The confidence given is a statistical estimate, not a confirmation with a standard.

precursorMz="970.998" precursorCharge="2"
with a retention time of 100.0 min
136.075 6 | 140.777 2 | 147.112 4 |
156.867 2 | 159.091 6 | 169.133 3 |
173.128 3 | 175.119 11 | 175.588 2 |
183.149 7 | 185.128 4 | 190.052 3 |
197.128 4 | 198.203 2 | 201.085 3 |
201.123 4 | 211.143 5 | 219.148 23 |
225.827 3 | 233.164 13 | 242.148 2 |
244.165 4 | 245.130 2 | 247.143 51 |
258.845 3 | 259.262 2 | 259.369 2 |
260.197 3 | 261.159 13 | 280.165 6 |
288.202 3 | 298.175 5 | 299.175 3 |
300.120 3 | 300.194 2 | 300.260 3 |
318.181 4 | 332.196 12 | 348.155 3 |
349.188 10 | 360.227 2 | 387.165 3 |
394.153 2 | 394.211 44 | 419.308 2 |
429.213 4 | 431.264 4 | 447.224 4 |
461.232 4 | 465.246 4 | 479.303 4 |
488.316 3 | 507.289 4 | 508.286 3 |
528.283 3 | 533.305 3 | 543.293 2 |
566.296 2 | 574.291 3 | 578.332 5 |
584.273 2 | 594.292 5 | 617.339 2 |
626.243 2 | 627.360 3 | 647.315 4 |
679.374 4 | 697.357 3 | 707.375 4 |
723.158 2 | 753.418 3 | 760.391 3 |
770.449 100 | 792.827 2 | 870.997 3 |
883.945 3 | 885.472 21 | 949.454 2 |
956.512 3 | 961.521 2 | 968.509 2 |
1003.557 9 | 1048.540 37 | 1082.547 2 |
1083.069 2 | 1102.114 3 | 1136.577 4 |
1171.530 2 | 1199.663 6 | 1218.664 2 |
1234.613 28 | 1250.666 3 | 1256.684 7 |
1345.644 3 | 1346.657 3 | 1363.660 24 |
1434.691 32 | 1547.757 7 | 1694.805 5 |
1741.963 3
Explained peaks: [(770.449, "y7"), (247.143, "b2"), (394.211, "b3"), (1048.540, "y9"), (1434.691, "y12"), (1234.613, "y10"), (1363.660, "y11"), (219.148, "a2"), (885.472, "y8"), (261.159, "internal-FI"), (233.164, "internal-FI-CO"), (332.196, "internal-FIA"), (175.119, "y1"), (1547.757, "y13"), (159.091, "immonium W"), (136.075, "immonium Y"), (578.332, "b5"), (707.375, "b6"), (507.289, "b4"), (201.123, "internal-SL"), (479.303, "a4"), (185.128, "internal-IA"), (431.264, "internal-VFIA"), (679.374, "a6"), (488.316, "y4"), (753.418, "y7-NH3"), (201.085, "internal-AE"), (288.202, "y2"), (1346.657, "y11-H2O M+1"), (173.128, "internal-SL-CO"), (387.165, "internal-AEW"), (1345.644, "y11-H2O"), (1171.530, "b9"), (360.227, "internal-VFI")]
Candidates:
* FVFIAEWYDPNASLLR [99%]
Modified residues: none
Molecular formula: C94H133N21O24
Theoretical neutral mass: 1939.9832 Da
Backbone bonds with an ion: 11 of 15
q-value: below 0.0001
Protein: Nucleoside diphosphate kinase homolog 7 (NME7, Q9Y5B8)
Location: 7-22
Taxon: Homo sapiens
Precursor neutral mass: 1939.981 Da
Order taken from the database: F1-V2, P10-A12, S13-L14

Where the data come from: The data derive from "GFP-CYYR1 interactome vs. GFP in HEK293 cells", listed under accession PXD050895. Species of origin: Homo sapiens. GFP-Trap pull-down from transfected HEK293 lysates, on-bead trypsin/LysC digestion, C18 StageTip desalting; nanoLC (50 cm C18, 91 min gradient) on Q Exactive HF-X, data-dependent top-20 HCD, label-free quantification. The sample: strain: HEK293; material: cell lysate; extract: GFP-Trap affinity pull-down. Proteolysis: trypsin. Note that the data were acquired on Q Exactive HF-X with HCD fragmentation.